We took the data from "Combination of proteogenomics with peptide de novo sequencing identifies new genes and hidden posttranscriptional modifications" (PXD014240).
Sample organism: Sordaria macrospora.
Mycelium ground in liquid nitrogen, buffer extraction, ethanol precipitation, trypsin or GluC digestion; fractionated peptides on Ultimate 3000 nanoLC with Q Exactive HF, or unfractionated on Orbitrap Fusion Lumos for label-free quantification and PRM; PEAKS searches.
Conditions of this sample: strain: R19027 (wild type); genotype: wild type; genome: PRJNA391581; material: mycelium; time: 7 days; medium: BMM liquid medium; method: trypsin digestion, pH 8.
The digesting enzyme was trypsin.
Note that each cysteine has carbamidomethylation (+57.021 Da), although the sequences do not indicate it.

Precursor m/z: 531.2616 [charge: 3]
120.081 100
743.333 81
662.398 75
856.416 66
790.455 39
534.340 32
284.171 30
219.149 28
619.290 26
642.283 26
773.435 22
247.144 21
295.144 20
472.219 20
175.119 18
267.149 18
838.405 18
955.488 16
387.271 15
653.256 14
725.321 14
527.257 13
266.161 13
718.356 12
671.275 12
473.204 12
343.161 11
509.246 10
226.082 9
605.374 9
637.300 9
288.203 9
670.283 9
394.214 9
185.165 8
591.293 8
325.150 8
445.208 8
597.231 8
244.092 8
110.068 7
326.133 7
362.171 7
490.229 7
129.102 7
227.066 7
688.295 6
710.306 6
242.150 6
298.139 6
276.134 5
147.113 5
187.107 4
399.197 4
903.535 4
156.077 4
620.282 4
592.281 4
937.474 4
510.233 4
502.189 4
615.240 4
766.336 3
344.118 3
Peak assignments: imm F 120.081; y1-H2O 129.102; y1 147.113; int VF-CO 219.149; b2-H2O 226.082; b2-NH3 227.066; b2 244.092; int VF 247.144; y2-H2O 266.161; y2-NH3 267.149; y2 284.171; int FF 295.144; b3-H2O 325.150; b3-NH3 326.133; b3 343.161; int DVF 362.171; int VFF 394.214; y3 399.197; b4-H2O 472.219; b4-NH3 473.204; b4 490.229; y4-H2O 509.246; y4-NH3 510.233; y4 527.257; b5-H2O 619.290; b5 637.300; y5 642.283; b6-H2O 718.356; y6-H2O 725.321; y6 743.333; y7-H2O 838.405; y7 856.416; y8-H2O 937.474; y8 955.488
Match: QDVFFVLTDQDHK
P(correct): 99%
Chemical formula: C72H106N18O23; Error: -3.0 ppm; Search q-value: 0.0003; Protein's organism: Sordaria macrospora; Termini: one end was not made by the enzyme; Stretches of unproven order: Q1-D2